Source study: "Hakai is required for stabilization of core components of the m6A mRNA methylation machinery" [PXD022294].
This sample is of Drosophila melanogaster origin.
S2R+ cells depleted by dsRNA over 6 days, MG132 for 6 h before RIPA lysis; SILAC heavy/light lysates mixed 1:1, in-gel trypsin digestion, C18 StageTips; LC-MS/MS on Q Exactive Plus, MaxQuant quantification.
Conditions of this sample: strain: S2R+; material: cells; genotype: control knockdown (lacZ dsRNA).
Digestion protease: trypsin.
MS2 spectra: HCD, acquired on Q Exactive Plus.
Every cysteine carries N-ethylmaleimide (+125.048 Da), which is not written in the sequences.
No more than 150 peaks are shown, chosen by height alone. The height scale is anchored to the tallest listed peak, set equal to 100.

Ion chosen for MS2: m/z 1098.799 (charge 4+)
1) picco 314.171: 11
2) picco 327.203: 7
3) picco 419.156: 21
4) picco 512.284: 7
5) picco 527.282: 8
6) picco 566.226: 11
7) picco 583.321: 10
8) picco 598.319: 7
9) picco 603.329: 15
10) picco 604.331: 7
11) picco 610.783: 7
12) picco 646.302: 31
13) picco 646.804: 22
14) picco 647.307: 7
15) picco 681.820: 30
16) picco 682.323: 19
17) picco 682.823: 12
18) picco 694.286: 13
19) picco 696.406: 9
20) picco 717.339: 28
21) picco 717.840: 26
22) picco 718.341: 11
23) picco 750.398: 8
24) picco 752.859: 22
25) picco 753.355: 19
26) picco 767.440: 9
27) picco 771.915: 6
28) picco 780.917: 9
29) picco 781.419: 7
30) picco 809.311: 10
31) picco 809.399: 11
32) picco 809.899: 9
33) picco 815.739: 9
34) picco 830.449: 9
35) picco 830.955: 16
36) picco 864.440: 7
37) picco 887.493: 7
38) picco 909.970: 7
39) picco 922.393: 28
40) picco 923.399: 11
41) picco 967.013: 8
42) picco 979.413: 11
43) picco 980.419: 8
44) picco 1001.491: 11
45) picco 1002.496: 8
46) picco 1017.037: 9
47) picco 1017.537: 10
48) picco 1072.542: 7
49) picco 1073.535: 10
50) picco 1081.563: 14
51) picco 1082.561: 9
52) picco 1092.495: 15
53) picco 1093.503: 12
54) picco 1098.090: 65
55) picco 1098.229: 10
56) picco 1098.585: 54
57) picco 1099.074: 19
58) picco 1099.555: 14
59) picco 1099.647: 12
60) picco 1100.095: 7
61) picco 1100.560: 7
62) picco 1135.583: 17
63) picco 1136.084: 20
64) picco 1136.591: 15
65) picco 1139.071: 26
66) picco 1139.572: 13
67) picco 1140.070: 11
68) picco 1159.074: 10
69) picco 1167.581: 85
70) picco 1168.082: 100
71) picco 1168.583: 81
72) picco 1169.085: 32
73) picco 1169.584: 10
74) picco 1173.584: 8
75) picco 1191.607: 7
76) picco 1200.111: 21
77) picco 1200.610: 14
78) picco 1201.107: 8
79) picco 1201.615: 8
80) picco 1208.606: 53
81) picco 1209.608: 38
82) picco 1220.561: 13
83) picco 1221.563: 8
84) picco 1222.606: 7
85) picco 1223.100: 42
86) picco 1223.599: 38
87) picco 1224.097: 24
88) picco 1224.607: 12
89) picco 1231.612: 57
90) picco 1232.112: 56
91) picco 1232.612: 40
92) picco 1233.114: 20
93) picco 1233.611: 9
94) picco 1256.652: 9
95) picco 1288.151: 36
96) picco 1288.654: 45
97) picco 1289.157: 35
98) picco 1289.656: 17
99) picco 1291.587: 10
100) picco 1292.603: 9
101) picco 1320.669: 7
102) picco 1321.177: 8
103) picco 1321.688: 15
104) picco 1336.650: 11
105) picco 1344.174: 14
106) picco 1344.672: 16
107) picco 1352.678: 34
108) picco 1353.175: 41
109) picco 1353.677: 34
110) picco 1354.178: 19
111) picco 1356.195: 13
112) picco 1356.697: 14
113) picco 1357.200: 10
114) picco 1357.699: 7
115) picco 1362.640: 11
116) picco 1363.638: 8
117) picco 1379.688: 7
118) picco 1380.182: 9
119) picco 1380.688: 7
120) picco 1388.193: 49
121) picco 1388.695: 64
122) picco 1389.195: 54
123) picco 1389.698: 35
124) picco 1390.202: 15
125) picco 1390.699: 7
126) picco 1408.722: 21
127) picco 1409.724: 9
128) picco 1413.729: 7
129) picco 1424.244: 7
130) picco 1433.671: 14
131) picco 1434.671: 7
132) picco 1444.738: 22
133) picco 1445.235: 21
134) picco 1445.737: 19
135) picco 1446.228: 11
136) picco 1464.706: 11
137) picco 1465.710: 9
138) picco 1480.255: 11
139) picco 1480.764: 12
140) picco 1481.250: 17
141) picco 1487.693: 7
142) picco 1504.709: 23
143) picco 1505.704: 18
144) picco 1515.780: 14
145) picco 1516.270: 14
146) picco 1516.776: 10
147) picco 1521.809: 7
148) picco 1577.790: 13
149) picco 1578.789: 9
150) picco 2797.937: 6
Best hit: AW(+31.99)EFQDLGLQAAAAIAEIQGDETLQILQYTAHNFPM(+15.99)LAR
Probability correct: 0.85
Molecular formula: C196H299N51O62S | Calculated monoisotopic mass: 4391.1532 Da | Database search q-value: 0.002 | Protein's organism: Drosophila melanogaster | Observed mass: 4391.167 Da | Residues the ladder does not order: A1-E3, T23-L24, Q25-I26, P35-R39
Ions assigned:
603.329	y5
750.398	y6 +F
864.440	y7 +N
1001.491	y8 +H
1072.542	y9 +A
1173.584	y10 +T
1336.650	y11 +Y
1464.706	y12 +Q
1577.790	y13 +L
909.970	y15(2+) +QI
1017.037	y17(2+) +TL
1081.563	y18(2+) +E
1139.071	y19(2+) +D
1167.581	y20(2+) +G
1231.612	y21(2+) +Q
1288.151	y22(2+) +I
1352.678	y23(2+) +E
1388.193	y24(2+) +A
1444.738	y25(2+) +I
1480.255	y26(2+) +A
1515.780	y27(2+) +A
419.156	b3 +AW(+31.99)E
566.226	b4 +F
694.286	b5 +Q
809.311	b6 +D
922.393	b7 +L
979.413	b8 +G
1092.495	b9 +L
1220.561	b10 +Q
1291.587	b11 +A
1362.640	b12 +A
1433.671	b13 +A
1504.709	b14 +A
1135.583	y20-CH4SO(2+)
1159.074	y20-NH3(2+)
1222.606	y21-H2O(2+)
1223.100	y21-NH3(2+)
1320.669	y23-CH4SO(2+)
1344.174	y23-NH3(2+)
1356.195	y24-CH4SO(2+)
1379.688	y24-NH3(2+)
1487.693	b14-NH3
314.171	IAE internal
327.203	AAAI internal
604.331	y5 iso1
923.399	b7 iso1
980.419	b8 iso1
1002.496	y8 iso1
1017.537	y17(2+) iso1
1093.503	b9 iso1
1136.084	y20-CH4SO(2+) iso1
1136.591	y20-CH4SO(2+) iso2
1139.572	y19(2+) iso1
1140.070	y19(2+) iso2
1168.082	y20(2+) iso1
1168.583	y20(2+) iso2
1169.085	y20(2+) iso3
1221.563	b10 iso1
1223.599	y21-NH3(2+) iso1
1224.097	y21-NH3(2+) iso2
1224.607	y21-NH3(2+) iso3
1232.112	y21(2+) iso1
1232.612	y21(2+) iso2
1233.114	y21(2+) iso3
1288.654	y22(2+) iso1
1289.157	y22(2+) iso2
1289.656	y22(2+) iso3
1321.177	y23-CH4SO(2+) iso1
1321.688	y23-CH4SO(2+) iso2
1344.672	y23-NH3(2+) iso1
1353.175	y23(2+) iso1
1353.677	y23(2+) iso2
1354.178	y23(2+) iso3
1356.697	y24-CH4SO(2+) iso1
1357.200	y24-CH4SO(2+) iso2
1357.699	y24-CH4SO(2+) iso3
1363.638	b12 iso1
1380.182	y24-NH3(2+) iso1
1380.688	y24-NH3(2+) iso2
1388.695	y24(2+) iso1
1389.195	y24(2+) iso2
1389.698	y24(2+) iso3
1434.671	b13 iso1
1445.235	y25(2+) iso1
1445.737	y25(2+) iso2
1446.228	y25(2+) iso3
1465.710	y12 iso1
1480.764	y26(2+) iso1
1505.704	b14 iso1
1516.270	y27(2+) iso1
1516.776	y27(2+) iso2
1578.789	y13 iso1